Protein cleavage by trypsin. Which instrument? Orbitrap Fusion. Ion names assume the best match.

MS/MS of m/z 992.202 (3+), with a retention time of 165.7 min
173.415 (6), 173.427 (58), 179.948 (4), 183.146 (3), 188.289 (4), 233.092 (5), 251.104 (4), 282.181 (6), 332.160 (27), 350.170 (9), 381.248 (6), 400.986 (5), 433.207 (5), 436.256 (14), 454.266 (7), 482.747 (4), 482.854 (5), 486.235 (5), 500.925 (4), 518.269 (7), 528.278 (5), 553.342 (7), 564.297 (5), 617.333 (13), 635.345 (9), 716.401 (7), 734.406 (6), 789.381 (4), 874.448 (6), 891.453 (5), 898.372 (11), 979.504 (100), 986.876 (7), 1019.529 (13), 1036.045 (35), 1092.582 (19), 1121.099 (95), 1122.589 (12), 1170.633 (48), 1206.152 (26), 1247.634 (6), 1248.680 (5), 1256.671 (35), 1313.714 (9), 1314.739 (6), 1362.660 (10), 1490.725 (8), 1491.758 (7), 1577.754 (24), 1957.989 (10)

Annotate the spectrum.
518.269 -> y6, 1019.529 -> y10, 1247.634 -> y12 +ID, 1362.660 -> y13 +D, 1490.725 -> y15 +GA, 1577.754 -> y16 +S, 789.381 -> y16 2+, 874.448 -> y18 2+ +AV, 1957.989 -> y20 +PI, 979.504 -> y20 2+, 1036.045 -> y21 2+ +L, 1092.582 -> y22 2+ +L, 1121.099 -> y23 2+ +G, 1170.633 -> y24 2+ +V, 1206.152 -> y25 2+ +A, 1256.671 -> y26 2+ +T, 251.104 -> b2 +YS, 350.170 -> b3 +V, 564.297 -> b5 +LT, 635.345 -> b6 +A, 734.406 -> b7 +V, 233.092 -> b2-H2O, 332.160 -> b3-H2O, 617.333 -> b6-H2O, 716.401 -> b7-H2O, 1248.680 -> b25-H2O 2+, 282.181 -> PIA internal, 381.248 -> GLLP internal

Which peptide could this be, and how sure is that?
{"YSVLTAVGLLPIAVSGADIDKLMEGAASGR": "confident, 99%"}

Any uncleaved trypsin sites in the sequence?
Uncut after K21; total 1.

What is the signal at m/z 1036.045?
Peak m/z 1036.045 -> y21 2+: the last 21 residues (LPIAVSGADIDKLMEGAASGR), charge 2+.